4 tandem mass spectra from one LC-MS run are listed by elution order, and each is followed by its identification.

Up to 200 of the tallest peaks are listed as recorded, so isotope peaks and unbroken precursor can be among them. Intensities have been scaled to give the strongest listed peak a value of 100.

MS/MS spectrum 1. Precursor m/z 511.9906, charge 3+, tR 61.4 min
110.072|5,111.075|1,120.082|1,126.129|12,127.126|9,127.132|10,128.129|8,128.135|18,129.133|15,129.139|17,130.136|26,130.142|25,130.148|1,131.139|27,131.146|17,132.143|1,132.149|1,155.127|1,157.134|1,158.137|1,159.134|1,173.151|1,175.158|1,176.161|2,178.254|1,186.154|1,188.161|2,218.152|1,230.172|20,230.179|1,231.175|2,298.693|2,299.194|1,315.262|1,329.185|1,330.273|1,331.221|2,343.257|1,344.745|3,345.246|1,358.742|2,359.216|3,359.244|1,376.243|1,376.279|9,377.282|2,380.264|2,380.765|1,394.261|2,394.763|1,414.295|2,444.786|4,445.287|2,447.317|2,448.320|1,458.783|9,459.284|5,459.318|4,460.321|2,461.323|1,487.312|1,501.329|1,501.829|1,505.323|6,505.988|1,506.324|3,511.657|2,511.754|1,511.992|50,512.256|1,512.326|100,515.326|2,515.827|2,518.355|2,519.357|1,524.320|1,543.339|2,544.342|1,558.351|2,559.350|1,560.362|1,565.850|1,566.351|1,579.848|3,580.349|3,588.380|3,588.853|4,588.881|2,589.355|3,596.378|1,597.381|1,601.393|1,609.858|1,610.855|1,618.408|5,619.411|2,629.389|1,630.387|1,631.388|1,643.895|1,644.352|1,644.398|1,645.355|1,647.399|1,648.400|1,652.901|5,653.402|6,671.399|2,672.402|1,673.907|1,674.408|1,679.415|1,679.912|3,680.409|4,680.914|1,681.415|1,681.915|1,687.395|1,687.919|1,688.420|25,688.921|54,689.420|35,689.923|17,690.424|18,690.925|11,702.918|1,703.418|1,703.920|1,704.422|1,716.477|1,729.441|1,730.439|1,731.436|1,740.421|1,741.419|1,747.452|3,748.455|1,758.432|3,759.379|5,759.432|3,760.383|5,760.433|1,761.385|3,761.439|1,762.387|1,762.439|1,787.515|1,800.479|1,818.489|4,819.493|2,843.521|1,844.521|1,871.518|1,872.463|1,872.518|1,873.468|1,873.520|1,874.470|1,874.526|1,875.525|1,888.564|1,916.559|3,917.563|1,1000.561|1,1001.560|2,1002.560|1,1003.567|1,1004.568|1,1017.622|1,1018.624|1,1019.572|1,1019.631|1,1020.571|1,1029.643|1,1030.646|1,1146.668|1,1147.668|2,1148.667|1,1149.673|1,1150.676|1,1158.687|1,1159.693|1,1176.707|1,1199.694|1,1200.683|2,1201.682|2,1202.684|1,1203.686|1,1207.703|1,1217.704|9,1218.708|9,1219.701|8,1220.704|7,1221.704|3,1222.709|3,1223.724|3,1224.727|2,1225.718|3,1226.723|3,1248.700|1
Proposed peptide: [TMT6plex]-EK[TMT6plex]AEIEK[TMT6plex]
Confidence in the match: 99%
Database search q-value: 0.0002
Organism: Desulfitobacterium hafniense
Annotated peaks:
126.129 → tag reporter
127.126 → tag reporter
127.132 → tag reporter
128.129 → tag reporter
128.135 → tag reporter
129.133 → tag reporter
129.139 → tag reporter
130.136 → tag reporter
130.142 → tag reporter
130.148 → tag reporter
131.139 → tag reporter
131.146 → tag reporter
132.143 → tag reporter M+1
132.149 → tag reporter M+1
230.172 → intact tag
231.175 → intact tag M+1
331.221 → a1+
358.742 → b2++
359.216 → b1+
359.244 → b2++ M+1
376.279 → y1+
377.282 → y1+ M+1
394.261 → b3++
394.763 → b3++ M+1
458.783 → b4++
459.284 → b4++ M+1
487.312 → y2-H2O+
505.323 → y2+
505.988 → prec-H2O+++
506.324 → y2+ M+1
511.992 → prec+++
515.326 → b5++
515.827 → b5++ M+1
558.351 → internal K[TMT6plex]AE
559.350 → internal K[TMT6plex]AE M+1
579.848 → b6++
580.349 → b6++ M+1
588.380 → y6++
588.881 → y6++ M+1
618.408 → y3+
619.411 → y3+ M+1
716.477 → b2+
729.441 → y4-H2O+
747.452 → y4+
748.455 → y4+ M+1
787.515 → b3+
800.479 → y5-H2O+
818.489 → y5+
819.493 → y5+ M+1
888.564 → a4+
916.559 → b4+
917.563 → b4+ M+1
1029.643 → b5+
1030.646 → b5+ M+1
1158.687 → b6+
1159.693 → b6+ M+1
Apparently also in the isolation window: [TMT6plex]-LAEQSQEAAK[TMT6plex] (3+, m/z 511.63): b2+ 414.295, y2+ 447.317, y3+ 518.355, b3+ 543.339, y4+ 647.399, b4+ 671.399, b5+ 758.432

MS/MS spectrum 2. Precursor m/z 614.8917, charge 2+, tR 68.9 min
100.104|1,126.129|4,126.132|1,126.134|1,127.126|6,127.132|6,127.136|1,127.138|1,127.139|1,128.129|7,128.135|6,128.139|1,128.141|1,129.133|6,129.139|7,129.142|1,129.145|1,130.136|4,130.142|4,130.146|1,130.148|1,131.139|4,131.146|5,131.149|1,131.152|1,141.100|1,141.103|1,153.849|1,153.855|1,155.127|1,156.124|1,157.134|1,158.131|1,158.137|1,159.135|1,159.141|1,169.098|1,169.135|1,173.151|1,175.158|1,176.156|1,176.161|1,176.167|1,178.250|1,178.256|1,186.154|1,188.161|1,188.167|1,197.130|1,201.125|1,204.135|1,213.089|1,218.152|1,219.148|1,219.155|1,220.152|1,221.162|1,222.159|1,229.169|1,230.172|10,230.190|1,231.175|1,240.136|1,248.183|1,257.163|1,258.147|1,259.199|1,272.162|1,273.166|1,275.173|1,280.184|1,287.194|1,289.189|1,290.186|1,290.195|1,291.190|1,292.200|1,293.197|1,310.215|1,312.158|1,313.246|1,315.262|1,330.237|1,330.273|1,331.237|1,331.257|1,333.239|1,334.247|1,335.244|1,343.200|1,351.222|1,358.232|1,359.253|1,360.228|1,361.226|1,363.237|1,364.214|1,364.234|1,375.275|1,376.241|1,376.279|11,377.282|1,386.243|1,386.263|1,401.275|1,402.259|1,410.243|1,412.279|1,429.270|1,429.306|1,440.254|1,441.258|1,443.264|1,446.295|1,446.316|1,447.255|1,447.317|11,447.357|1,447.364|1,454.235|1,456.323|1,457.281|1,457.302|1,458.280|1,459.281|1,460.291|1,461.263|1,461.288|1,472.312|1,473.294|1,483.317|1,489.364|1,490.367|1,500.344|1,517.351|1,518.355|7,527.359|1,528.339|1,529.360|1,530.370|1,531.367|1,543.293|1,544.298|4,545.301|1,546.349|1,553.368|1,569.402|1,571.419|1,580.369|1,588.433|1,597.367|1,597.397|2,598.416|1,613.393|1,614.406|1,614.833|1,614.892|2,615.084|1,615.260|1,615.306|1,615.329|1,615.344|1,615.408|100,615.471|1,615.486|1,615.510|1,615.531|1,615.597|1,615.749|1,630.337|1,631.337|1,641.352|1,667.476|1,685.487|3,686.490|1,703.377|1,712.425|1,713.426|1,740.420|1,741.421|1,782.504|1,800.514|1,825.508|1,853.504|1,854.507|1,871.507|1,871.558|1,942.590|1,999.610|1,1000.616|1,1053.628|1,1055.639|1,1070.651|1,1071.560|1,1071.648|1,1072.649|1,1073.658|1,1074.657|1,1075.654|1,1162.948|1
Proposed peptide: [TMT6plex]-GAADPVIK[TMT6plex]
Confidence in the match: 99%
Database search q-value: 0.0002
Organism: Desulfitobacterium hafniense
Annotated peaks:
126.129 → tag reporter
126.132 → tag reporter
126.134 → tag reporter
127.126 → tag reporter
127.132 → tag reporter
127.136 → tag reporter
127.138 → tag reporter
127.139 → tag reporter
128.129 → tag reporter
128.135 → tag reporter
128.139 → tag reporter
128.141 → tag reporter
129.133 → tag reporter
129.139 → tag reporter
129.142 → tag reporter
129.145 → tag reporter
130.136 → tag reporter
130.142 → tag reporter
130.146 → tag reporter
130.148 → tag reporter
131.139 → tag reporter
131.146 → tag reporter
131.149 → tag reporter
131.152 → tag reporter
230.172 → intact tag
231.175 → intact tag M+1
259.199 → a1+
287.194 → b1+
310.215 → internal PVI
312.158 → internal DPV
330.237 → a2+
331.237 → a2+ M+1
358.232 → b2+
359.253 → y1-NH3+
376.279 → y1+
377.282 → y1+ M+1
401.275 → a3+
429.270 → b3+
489.364 → y2+
490.367 → y2+ M+1
544.298 → b4+
545.301 → b4+ M+1
588.433 → y3+
614.892 → prec++
641.352 → b5+
667.476 → y4-H2O+
685.487 → y4+
686.490 → y4+ M+1
712.425 → a6+
713.426 → a6+ M+1
740.420 → b6+
741.421 → b6+ M+1
782.504 → y5-H2O+
800.514 → y5+
825.508 → a7+
853.504 → b7+
854.507 → b7+ M+1
871.558 → y6+
942.590 → y7+

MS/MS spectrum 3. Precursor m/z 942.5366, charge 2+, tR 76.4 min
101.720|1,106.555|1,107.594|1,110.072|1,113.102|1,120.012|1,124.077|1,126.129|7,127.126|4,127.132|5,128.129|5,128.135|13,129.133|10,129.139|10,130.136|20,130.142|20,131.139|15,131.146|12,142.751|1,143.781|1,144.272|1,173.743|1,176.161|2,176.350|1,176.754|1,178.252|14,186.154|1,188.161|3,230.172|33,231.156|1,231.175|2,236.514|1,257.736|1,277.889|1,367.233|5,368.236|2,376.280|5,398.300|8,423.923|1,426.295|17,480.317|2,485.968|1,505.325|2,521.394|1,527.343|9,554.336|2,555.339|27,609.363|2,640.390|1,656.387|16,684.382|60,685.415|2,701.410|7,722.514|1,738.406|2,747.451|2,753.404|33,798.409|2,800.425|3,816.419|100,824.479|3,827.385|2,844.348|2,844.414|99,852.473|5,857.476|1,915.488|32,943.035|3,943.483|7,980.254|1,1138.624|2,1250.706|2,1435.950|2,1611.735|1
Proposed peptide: [TMT6plex]-HLEETQGLLEEK[TMT6plex]
Confidence in the match: 90%
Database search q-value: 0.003
Organism: Desulfitobacterium hafniense
Annotated peaks:
110.072 → imm H
126.129 → tag reporter
127.126 → tag reporter
127.132 → tag reporter
128.129 → tag reporter
128.135 → tag reporter
129.133 → tag reporter
129.139 → tag reporter
130.136 → tag reporter
130.142 → tag reporter
131.139 → tag reporter
131.146 → tag reporter
230.172 → intact tag
231.175 → intact tag M+1
367.233 → b1+
368.236 → b1+ M+1
376.280 → y1+
480.317 → b2+
505.325 → y2+
609.363 → b3+
738.406 → b4+
747.451 → y4+
1250.706 → b9+

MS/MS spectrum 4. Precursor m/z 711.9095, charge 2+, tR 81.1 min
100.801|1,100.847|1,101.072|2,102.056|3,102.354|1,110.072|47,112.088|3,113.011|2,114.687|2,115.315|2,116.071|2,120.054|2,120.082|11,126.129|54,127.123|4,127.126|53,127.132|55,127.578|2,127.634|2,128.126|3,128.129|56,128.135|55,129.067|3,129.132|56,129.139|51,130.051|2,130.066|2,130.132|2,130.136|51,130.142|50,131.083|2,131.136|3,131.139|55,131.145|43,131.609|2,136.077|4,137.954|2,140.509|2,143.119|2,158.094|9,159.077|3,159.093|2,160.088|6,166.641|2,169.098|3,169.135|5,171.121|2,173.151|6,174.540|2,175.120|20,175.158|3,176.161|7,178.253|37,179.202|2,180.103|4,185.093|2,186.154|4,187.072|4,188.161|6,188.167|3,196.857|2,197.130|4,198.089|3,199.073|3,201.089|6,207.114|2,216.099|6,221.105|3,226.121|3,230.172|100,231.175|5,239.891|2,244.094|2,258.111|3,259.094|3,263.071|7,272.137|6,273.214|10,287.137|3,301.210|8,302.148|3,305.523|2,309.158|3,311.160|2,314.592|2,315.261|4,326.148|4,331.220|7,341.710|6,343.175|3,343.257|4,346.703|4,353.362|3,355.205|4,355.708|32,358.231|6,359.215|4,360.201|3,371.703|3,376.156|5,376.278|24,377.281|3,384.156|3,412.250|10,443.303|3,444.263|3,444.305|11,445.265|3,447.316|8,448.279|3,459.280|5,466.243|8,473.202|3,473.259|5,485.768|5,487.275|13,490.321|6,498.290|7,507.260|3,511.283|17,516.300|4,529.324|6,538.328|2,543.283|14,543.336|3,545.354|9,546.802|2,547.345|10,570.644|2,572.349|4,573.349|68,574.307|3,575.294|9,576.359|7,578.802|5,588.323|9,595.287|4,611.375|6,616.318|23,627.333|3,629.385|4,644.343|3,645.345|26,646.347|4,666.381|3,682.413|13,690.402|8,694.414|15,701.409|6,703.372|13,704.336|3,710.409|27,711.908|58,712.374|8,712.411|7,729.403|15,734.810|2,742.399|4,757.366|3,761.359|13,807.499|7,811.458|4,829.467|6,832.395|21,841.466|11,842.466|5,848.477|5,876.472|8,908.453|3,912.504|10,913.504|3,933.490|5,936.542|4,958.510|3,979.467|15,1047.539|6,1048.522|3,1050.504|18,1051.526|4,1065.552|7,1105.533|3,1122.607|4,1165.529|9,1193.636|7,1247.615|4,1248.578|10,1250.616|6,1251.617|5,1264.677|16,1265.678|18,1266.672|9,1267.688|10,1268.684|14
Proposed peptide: [TMT6plex]-AGEELFGNK[TMT6plex]
Confidence in the match: 99%
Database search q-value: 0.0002
Organism: Desulfitobacterium hafniense
Annotated peaks:
102.056 → imm E
120.082 → imm F
126.129 → tag reporter
127.123 → tag reporter
127.126 → tag reporter
127.132 → tag reporter
128.126 → tag reporter
128.129 → tag reporter
128.135 → tag reporter
129.132 → tag reporter
129.139 → tag reporter
130.132 → tag reporter
130.136 → tag reporter
130.142 → tag reporter
131.136 → tag reporter
131.139 → tag reporter
131.145 → tag reporter
230.172 → intact tag
231.175 → intact tag M+1
273.214 → a1+
301.210 → b1+
358.231 → b2+
376.278 → y1+
377.281 → y1+ M+1
459.280 → a3+
487.275 → b3+
490.321 → y2+
547.345 → y3+
588.323 → a4+
616.318 → b4+
694.414 → y4+
701.409 → a5+
711.908 → prec++
712.411 → prec++ M+1
729.403 → b5+
807.499 → y5+
848.477 → a6+
876.472 → b6+
933.490 → b7+
936.542 → y6+
1047.539 → b8+
1122.607 → y8+

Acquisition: The sample was sourced from Desulfitobacterium hafniense DCB-2. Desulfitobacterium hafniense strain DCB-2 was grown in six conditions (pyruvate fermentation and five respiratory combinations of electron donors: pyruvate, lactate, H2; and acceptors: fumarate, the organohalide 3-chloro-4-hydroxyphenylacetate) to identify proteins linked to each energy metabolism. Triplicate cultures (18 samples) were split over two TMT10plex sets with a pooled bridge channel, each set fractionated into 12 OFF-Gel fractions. Recorded for this sample: strain: DCB-2; material: cells; extract: OFF-Gel peptide fraction; fraction: 02. Digestion enzyme: trypsin. Instrument: Orbitrap Fusion Lumos, HCD.